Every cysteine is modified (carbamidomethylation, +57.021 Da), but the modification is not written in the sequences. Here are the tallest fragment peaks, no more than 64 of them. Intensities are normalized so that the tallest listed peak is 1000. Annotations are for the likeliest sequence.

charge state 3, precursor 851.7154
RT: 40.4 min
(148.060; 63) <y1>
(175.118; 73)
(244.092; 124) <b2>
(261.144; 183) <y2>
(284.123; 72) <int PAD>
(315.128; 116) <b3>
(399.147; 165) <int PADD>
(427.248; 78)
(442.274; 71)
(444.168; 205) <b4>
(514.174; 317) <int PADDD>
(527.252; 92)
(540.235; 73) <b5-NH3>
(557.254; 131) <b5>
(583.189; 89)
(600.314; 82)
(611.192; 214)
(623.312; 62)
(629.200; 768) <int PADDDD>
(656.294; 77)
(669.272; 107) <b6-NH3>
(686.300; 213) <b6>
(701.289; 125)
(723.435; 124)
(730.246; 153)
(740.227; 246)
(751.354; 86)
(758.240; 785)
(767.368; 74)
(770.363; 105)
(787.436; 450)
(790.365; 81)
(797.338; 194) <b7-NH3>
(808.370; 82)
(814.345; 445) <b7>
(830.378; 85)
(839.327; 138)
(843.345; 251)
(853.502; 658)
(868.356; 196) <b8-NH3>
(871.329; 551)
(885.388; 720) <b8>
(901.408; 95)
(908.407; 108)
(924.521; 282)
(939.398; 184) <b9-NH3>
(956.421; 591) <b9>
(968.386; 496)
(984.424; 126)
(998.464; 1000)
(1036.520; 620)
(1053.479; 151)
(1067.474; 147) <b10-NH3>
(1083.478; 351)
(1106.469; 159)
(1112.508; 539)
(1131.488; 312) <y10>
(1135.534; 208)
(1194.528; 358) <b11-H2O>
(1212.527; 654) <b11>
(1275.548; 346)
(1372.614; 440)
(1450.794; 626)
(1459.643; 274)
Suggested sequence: NEAELEQAAQQPLPADDDDELLE
Probability correct: 99%
Mods: none
Precursor mass error: -6.2 ppm
Share of listed intensity explained: 37%
Bond coverage: 12 of 22
Source protein: GTP-binding nuclear protein (PPAR00522_LOCUS17399, A0A7S0VB02)
Location: 201-223
Observed mass: 2552.124 Da

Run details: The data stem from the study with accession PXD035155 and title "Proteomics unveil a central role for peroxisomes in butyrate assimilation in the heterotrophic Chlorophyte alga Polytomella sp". The sample material stems from Polytomella sp. SAG 198.80. Total cell proteins stacked in 12% SDS-PAGE, in-gel trypsin digestion; nanoLC-MS/MS on Ultimate 3000 RSLCnano with C18 column (80 min gradient) and Q Exactive HF; label-free MS1 quantification. The sample: strain: SAG 198.80; material: cells; medium: HAP medium with acetate (1 gC/L); time: exponential growth phase. enzyme=trypsin. These spectra were measured on Q Exactive HF.